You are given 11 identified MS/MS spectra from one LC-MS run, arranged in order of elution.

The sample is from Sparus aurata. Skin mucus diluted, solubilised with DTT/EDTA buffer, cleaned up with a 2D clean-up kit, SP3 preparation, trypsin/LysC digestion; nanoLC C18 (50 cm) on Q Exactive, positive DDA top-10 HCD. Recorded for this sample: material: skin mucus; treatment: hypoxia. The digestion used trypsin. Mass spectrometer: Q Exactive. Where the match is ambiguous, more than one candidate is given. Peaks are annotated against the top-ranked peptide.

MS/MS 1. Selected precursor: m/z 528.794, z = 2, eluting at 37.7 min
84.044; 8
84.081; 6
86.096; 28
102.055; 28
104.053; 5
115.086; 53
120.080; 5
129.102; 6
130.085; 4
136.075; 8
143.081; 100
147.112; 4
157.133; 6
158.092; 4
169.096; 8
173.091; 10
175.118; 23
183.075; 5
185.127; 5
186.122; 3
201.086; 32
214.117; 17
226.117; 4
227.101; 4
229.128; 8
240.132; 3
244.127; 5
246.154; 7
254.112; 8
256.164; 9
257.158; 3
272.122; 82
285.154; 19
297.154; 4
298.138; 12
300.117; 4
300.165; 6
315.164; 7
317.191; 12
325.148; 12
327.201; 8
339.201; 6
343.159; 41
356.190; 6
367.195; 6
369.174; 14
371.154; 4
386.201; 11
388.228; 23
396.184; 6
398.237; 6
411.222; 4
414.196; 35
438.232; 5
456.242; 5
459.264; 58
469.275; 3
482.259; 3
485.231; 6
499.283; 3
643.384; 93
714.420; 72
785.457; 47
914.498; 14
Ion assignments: 175.118 -> y1 +R, 785.457 -> y8, 914.498 -> y9 +E, 143.081 -> b2 +AA, 272.122 -> b3 +E, 158.092 -> y1-NH3, 254.112 -> b3-H2O, 367.195 -> b4-H2O, 115.086 -> a2, 244.127 -> a3, 84.044 -> immonium E-H2O, 86.096 -> immonium L/I, 102.055 -> immonium E
First choice: AAELLQAAGGR
Conf.: 0.85
Runners-up: none
Elemental formula: C44H77N15O15; Calculated mass: 1055.5724 Da; From protein: Immunoglobulin superfamily member 22 (IGSF22, A0A671XSV0); Measured neutral mass: 1055.573 Da

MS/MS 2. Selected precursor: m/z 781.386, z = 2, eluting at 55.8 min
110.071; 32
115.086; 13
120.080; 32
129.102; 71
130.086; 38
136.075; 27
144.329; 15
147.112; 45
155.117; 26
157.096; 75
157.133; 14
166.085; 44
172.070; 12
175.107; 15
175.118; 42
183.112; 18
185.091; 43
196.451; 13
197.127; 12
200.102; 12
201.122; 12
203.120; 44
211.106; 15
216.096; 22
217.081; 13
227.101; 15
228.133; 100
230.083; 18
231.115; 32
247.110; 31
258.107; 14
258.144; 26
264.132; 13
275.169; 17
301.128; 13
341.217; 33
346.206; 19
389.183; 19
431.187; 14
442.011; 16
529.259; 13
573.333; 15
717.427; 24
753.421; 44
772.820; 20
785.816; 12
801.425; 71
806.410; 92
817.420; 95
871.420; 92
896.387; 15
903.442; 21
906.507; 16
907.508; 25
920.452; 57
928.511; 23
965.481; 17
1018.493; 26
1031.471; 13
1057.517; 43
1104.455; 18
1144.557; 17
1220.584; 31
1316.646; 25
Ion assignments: 175.118 -> y1 +R, 871.420 -> y9, 1018.493 -> y10 +F, 216.096 -> b2 +NT, 431.187 -> b4 +SQ, 120.080 -> immonium F
First choice: NTSQIFPPTSGGAER
Conf.: 0.90
Runners-up: none
Elemental formula: C66H104N20O24; Calculated mass: 1560.7532 Da; From protein: NUBP iron-sulfur cluster assembly factor 1, cytosolic (NUBP1, A0A671XUI6); Measured neutral mass: 1560.757 Da

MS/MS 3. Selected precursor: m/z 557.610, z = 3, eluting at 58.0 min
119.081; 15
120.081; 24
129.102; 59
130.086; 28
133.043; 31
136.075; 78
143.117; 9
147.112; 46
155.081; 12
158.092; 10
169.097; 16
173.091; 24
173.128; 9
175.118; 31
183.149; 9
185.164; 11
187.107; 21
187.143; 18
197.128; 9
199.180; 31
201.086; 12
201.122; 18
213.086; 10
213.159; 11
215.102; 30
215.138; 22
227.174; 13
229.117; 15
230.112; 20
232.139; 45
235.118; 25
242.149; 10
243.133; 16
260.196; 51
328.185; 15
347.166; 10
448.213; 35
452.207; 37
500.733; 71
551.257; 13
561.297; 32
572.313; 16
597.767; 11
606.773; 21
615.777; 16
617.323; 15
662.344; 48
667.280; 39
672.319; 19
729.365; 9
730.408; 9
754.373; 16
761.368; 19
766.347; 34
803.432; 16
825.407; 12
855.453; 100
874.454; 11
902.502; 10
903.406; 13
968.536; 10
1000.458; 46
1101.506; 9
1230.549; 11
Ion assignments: 175.118 -> y1 +R, 667.280 -> y6, 766.347 -> y7 +V, 903.406 -> y8 +H, 452.207 -> y8(2+), 1000.458 -> y9 +P, 500.733 -> y9(2+), 1101.506 -> y10 +T, 551.257 -> y10(2+), 1230.549 -> y11 +E, 615.777 -> y11(2+), 672.319 -> y12(2+) +I, 215.102 -> b2 +VD, 328.185 -> b3 +L, 158.092 -> y1-NH3, 606.773 -> y11-H2O(2+), 187.107 -> a2, 133.043 -> immonium C(cam)
First choice: VDLIETPHVC(cam)SSASR
Conf.: 0.99
Runners-up: none
Elemental formula: C69H115N21O25S; Calculated mass: 1669.8094 Da; From protein: Complement C3-like (LOC115582857, A0A671YR33); Measured neutral mass: 1669.808 Da

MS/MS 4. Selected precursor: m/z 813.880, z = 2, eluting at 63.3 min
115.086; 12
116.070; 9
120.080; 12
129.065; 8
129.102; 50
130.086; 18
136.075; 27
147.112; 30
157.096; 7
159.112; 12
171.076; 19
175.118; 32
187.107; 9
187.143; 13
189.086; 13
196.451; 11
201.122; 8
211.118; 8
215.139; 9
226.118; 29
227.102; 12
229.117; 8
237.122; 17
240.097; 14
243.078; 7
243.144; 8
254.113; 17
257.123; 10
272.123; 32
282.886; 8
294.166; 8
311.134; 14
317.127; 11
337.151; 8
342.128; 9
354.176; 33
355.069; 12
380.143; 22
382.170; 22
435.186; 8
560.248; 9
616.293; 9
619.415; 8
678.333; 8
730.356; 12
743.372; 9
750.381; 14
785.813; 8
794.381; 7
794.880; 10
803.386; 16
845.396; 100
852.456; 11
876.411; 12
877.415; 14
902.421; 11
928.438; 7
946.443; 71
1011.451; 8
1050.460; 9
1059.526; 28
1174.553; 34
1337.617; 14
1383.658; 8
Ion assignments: 175.118 -> y1 +R, 845.396 -> y7, 946.443 -> y8 +T, 1059.526 -> y9 +I, 1174.553 -> y10 +D, 189.086 -> b2 +ST, 928.438 -> y8-H2O, 171.076 -> b2-H2O, 272.123 -> b3-H2O, 435.186 -> b4-H2O, 380.143 -> internal TYD, 136.075 -> immonium Y
First choice: STTYDITPEETVDR
Conf.: 0.99
Runners-up: none
Elemental formula: C68H107N17O29; Calculated mass: 1625.7421 Da; From protein: ISG15 ubiquitin like modifier (LOC115581768, A0A671XAJ7); Measured neutral mass: 1625.745 Da

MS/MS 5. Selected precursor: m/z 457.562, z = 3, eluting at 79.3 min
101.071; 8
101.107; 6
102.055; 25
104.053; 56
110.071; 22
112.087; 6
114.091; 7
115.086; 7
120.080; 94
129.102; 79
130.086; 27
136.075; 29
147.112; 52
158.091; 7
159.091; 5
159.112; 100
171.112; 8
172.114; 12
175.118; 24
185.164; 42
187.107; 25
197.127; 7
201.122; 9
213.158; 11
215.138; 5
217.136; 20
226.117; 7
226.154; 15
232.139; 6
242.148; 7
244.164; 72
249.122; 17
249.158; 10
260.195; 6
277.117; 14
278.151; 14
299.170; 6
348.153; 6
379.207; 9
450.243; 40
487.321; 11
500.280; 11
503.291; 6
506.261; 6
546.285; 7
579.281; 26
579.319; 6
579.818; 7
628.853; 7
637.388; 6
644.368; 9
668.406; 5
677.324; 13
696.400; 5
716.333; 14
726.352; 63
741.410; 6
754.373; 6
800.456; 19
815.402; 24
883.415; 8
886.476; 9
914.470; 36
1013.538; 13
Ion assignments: 147.112 -> y1 +K, 278.151 -> y2 +M, 754.373 -> y6, 883.415 -> y7 +E, 506.261 -> y8(2+) +K, 129.102 -> y1-H2O, 130.086 -> y1-NH3, 217.136 -> a2, 101.107 -> immonium K, 102.055 -> immonium E, 104.053 -> immonium M, 120.080 -> immonium F
First choice: MLDKEDFTIMK
Conf.: 0.99
Runners-up: none
Elemental formula: C60H99N13O19S2; Calculated mass: 1369.6622 Da; From protein: Glycogen [starch] synthase (GYS1, A0A671VQQ0); Measured neutral mass: 1369.664 Da
Another precursor seems to contribute: SVFEAFGR/2 at m/z 456.73, with 175.118 -> y1, 187.107 -> b2, 232.139 -> y2, 379.207 -> y3, 450.243 -> y4, 579.281 -> y5, 726.352 -> y6

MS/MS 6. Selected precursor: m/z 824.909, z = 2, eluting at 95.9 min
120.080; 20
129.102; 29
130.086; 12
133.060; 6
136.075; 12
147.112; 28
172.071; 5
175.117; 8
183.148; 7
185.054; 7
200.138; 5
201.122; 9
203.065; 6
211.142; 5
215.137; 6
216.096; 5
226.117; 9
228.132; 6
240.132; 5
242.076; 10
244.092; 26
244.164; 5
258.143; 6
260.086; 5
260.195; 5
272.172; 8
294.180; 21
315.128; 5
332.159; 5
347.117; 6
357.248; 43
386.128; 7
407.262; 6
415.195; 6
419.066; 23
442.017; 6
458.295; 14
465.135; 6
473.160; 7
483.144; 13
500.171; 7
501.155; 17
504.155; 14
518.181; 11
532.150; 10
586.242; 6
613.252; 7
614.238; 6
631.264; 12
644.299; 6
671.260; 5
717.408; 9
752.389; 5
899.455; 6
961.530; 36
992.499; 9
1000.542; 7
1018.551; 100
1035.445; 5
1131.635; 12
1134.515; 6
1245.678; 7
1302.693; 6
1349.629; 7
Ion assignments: 147.112 -> y1 +K, 260.195 -> y2 +L, 357.248 -> y3 +P, 458.295 -> y4 +T, 717.408 -> y7 +STA, 961.530 -> y9 +PF, 1018.551 -> y10 +G, 1131.635 -> y11 +I, 1245.678 -> y12 +N, 1302.693 -> y13 +G, 203.065 -> b2 +DS, 260.086 -> b3 +G, 347.117 -> b4 +S, 518.181 -> b6 +GN, 631.264 -> b7 +I, 129.102 -> y1-H2O, 130.086 -> y1-NH3, 1000.542 -> y10-H2O, 185.054 -> b2-H2O, 242.076 -> b3-H2O, 386.128 -> b5-H2O, 500.171 -> b6-H2O, 501.155 -> b6-NH3, 613.252 -> b7-H2O, 614.238 -> b7-NH3, 671.260 -> b8-NH3, 172.071 -> internal GN, 183.148 -> internal PL-CO, 200.138 -> internal NI-CO, 211.142 -> internal PL, 228.132 -> internal NI, 332.159 -> internal PFS, 120.080 -> immonium F
First choice: DSGSGNIGPFSTATPLK
Conf.: 0.99
Runners-up: none
Elemental formula: C71H113N19O26; Calculated mass: 1647.8104 Da; From protein: C1q domain-containing protein (LOC115576181, A0A671XYN3); Measured neutral mass: 1647.803 Da

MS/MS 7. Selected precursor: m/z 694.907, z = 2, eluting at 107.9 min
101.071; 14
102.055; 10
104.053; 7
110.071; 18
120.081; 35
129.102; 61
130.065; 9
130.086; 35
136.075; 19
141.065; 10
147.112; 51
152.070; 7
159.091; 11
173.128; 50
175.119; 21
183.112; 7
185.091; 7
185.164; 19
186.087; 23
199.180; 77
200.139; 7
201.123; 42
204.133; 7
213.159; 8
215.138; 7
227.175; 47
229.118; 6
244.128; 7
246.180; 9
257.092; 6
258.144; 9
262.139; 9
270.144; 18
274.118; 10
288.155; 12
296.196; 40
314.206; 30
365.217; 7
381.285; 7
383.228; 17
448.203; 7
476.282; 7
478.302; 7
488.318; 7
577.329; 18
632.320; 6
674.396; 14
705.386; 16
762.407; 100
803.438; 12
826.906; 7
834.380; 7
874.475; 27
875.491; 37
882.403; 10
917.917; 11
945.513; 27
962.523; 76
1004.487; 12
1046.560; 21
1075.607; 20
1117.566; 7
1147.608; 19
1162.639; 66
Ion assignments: 175.119 -> y1 +R, 476.282 -> y4 +SLT, 577.329 -> y5 +T, 705.386 -> y6 +Q, 762.407 -> y7 +G, 875.491 -> y8 +L, 962.523 -> y9 +S, 1075.607 -> y10 +L, 1162.639 -> y11 +S, 227.175 -> b2 +LL, 314.206 -> b3 +S, 296.196 -> b3-H2O, 199.180 -> a2, 173.128 -> internal LS-CO, 183.112 -> internal LS-H2O, 186.087 -> internal GQ, 201.123 -> internal LS, 215.138 -> internal LT, 258.144 -> internal SLG, 270.144 -> internal SLS-H2O, 288.155 -> internal SLS, 101.071 -> immonium Q
First choice: LLSLSLGQTSLTR
Conf.: 0.99
Runners-up: none
Elemental formula: C60H109N17O20; Calculated mass: 1387.8035 Da; From protein: Mini-chromosome maintenance complex-binding protein (MCMBP, A0A671XU65); Measured neutral mass: 1387.799 Da
Another precursor seems to contribute: SGVTTAAEWSLLR/2 at m/z 695.87, with 244.128 -> b3, 488.318 -> y4, 674.396 -> y5, 803.438 -> y6, 874.475 -> y7, 945.513 -> y8, 1046.560 -> y9, 1147.608 -> y10

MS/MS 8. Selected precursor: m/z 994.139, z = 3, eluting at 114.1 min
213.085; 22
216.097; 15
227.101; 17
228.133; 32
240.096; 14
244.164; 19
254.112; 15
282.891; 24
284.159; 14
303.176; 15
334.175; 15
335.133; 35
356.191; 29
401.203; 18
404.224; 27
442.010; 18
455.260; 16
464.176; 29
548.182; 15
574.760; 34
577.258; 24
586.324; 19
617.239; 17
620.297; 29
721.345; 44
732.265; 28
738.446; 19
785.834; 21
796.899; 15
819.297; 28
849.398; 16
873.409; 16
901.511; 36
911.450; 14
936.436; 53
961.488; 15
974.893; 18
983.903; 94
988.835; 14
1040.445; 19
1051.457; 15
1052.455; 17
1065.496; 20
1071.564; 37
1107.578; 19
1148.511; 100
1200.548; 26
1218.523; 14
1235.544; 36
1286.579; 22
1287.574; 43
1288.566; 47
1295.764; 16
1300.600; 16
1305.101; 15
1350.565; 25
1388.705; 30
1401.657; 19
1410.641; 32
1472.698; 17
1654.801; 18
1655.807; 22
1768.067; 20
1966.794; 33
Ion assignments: 303.176 -> y2 +QR, 404.224 -> y3 +T, 620.297 -> y5 +SE, 721.345 -> y6 +T, 849.398 -> y7 +Q, 936.436 -> y8 +S, 1051.457 -> y9 +D, 1148.511 -> y10 +P, 574.760 -> y10(2+), 1235.544 -> y11 +S, 1350.565 -> y12 +D, 1966.794 -> y18, 983.903 -> y18(2+), 1040.445 -> y19(2+) +I, 228.133 -> b2 +VQ, 356.191 -> b3 +Q, 455.260 -> b4 +V, 738.446 -> b7 +LGL, 901.511 -> b8 +Y, 1218.523 -> y11-NH3, 974.893 -> y18-H2O(2+), 213.085 -> internal PD, 216.097 -> internal SQ, 334.175 -> internal GLY, 617.239 -> internal PSSSEE, 1052.455 -> y9 isotope
First choice: VQQVLGLYIPSSSEEDSPDSQTSETQR
Conf.: 0.99
Runners-up: none
Elemental formula: C124H198N34O51; Calculated mass: 2979.3945 Da; From protein: TBC1 domain family member 15 (TBC1D17, A0A671XIJ7); Measured neutral mass: 2979.395 Da

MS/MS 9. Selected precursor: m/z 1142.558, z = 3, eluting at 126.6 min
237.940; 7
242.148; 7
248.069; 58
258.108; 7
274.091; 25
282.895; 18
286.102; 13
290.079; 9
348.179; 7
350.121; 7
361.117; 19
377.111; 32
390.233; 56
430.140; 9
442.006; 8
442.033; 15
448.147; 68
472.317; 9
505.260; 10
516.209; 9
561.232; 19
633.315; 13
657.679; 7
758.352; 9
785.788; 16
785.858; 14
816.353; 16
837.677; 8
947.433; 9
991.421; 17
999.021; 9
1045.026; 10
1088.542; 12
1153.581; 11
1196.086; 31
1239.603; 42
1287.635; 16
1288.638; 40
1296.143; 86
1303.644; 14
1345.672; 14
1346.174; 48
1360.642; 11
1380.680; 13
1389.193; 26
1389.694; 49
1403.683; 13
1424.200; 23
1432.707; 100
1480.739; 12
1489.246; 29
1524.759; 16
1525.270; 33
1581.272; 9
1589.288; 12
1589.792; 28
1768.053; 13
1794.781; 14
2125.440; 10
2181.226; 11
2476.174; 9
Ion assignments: 390.233 -> y4, 505.260 -> y5 +D, 633.315 -> y6 +Q, 1288.638 -> y12, 1403.683 -> y13 +D, 1045.026 -> y19(2+), 1196.086 -> y22(2+) +SQS, 1239.603 -> y23(2+) +S, 1296.143 -> y24(2+) +L, 1345.672 -> y25(2+) +V, 1389.193 -> y26(2+) +S, 1432.707 -> y27(2+) +S, 1489.246 -> y28(2+) +L, 1524.759 -> y29(2+) +A, 1589.288 -> y30(2+) +E, 248.069 -> b2 +SC(cam), 377.111 -> b3 +E, 448.147 -> b4 +A, 561.232 -> b5 +L, 1287.635 -> y24-NH3(2+), 1380.680 -> y26-NH3(2+), 1424.200 -> y27-NH3(2+), 1480.739 -> y28-NH3(2+), 430.140 -> b4-H2O, 816.353 -> b8-H2O, 242.148 -> internal LQ, 290.079 -> internal C(cam)E, 361.117 -> internal C(cam)EA, 1346.174 -> y25(2+) isotope, 1389.694 -> y26(2+) isotope, 1525.270 -> y29(2+) isotope, 1589.792 -> y30(2+) isotope
First choice: SC(cam)EALSSVLSSQSSSLRELDLSNNNLQDSGVK picked at isotope +1
Conf.: 0.85
Runners-up: none
Elemental formula: C138H234N42O57S; Calculated mass: 3423.6424 Da; Measured neutral mass: 3424.652 Da (M+1 peak)

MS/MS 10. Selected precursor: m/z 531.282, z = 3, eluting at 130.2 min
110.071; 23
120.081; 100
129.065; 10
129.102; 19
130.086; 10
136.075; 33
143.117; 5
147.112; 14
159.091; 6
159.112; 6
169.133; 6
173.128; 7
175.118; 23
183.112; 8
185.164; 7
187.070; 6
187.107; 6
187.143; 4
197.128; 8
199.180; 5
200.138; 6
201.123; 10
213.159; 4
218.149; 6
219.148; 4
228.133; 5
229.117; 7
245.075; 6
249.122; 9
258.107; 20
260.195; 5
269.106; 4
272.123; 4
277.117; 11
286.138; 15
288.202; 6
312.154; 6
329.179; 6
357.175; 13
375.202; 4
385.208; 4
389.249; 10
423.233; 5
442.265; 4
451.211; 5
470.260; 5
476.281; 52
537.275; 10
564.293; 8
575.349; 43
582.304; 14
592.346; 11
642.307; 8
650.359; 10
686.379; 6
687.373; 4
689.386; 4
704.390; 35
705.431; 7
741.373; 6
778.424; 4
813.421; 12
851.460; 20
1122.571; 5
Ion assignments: 175.118 -> y1 +R, 288.202 -> y2 +I, 389.249 -> y3 +T, 476.281 -> y4 +S, 575.349 -> y5 +V, 704.390 -> y6 +E, 851.460 -> y7 +F, 1122.571 -> y10 +GDV, 129.065 -> b2 +AG, 258.107 -> b3 +E, 357.175 -> b4 +V, 470.260 -> b5 +L, 642.307 -> b7 +GD, 741.373 -> b8 +V, 686.379 -> y6-H2O, 329.179 -> a4, 442.265 -> a5, 159.112 -> internal VS-CO, 185.164 -> internal VL-CO, 187.070 -> internal GE, 187.107 -> internal VS, 201.123 -> internal EV-CO, 213.159 -> internal VL, 229.117 -> internal EV, 249.122 -> internal FE-CO, 272.123 -> internal GDV, 277.117 -> internal FE, 286.138 -> internal GEV, 385.208 -> internal VLGD, 120.081 -> immonium F
First choice: AGEVLGDVFEVSTIR
Conf.: 0.99
Runners-up: none
Elemental formula: C70H114N18O24; Calculated mass: 1590.8253 Da; From protein: Zgc:152830 (zgc:152830, A0A671U9K6); Measured neutral mass: 1590.824 Da

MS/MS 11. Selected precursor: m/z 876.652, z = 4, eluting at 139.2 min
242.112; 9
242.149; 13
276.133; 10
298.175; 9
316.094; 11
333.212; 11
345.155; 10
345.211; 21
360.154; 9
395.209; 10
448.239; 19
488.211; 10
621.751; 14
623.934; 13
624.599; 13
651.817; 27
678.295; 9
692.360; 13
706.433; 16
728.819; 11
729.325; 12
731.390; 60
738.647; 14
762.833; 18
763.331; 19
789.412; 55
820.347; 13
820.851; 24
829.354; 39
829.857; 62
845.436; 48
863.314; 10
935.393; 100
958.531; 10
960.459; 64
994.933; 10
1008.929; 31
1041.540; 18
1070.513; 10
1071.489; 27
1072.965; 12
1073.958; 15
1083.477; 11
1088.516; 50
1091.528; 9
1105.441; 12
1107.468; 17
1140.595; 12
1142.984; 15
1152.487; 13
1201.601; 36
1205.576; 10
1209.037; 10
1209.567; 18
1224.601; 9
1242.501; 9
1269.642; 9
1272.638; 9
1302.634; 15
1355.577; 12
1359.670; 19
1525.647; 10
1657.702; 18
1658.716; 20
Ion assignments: 333.212 -> y3 +SVK, 448.239 -> y4 +D, 731.390 -> y7 +PSV, 845.436 -> y8 +N, 960.459 -> y9 +D, 1088.516 -> y10 +Q, 1201.601 -> y11 +L, 1272.638 -> y12 +A, 1359.670 -> y13 +S, 863.314 -> b6, 1105.441 -> b8 +LE, 1242.501 -> b9 +H, 621.751 -> b9(2+), 1355.577 -> b10 +I, 678.295 -> b10(2+), 728.819 -> b11(2+) +T, 1657.702 -> b13 +SN, 829.354 -> b13(2+), 935.393 -> b15(2+) +PD, 623.934 -> b15(3+), 1008.929 -> b16(2+) +F, 1072.965 -> b17(2+) +Q, 1070.513 -> y10-H2O, 1071.489 -> y10-NH3, 1525.647 -> b12-H2O, 763.331 -> b12-H2O(2+), 820.347 -> b13-H2O(2+), 1107.468 -> b18-H2O(2+), 1142.984 -> b19-H2O(2+), 242.149 -> internal LQ, 276.133 -> internal FQ, 360.154 -> internal PDF, 488.211 -> internal PDFQ, 729.325 -> b11(2+) isotope, 820.851 -> b13-H2O(2+) isotope, 829.857 -> b13(2+) isotope, 1658.716 -> b13 isotope
First choice: YC(cam)C(cam)EHLLEHITSNPDFQSALQDNPSVDSVK
Conf.: 0.99
Runners-up: none
Elemental formula: C149H227N41O53S2; Calculated mass: 3502.5769 Da; From protein: Protein phosphatase 1A (PPM1A, A0A671WF98); Measured neutral mass: 3502.579 Da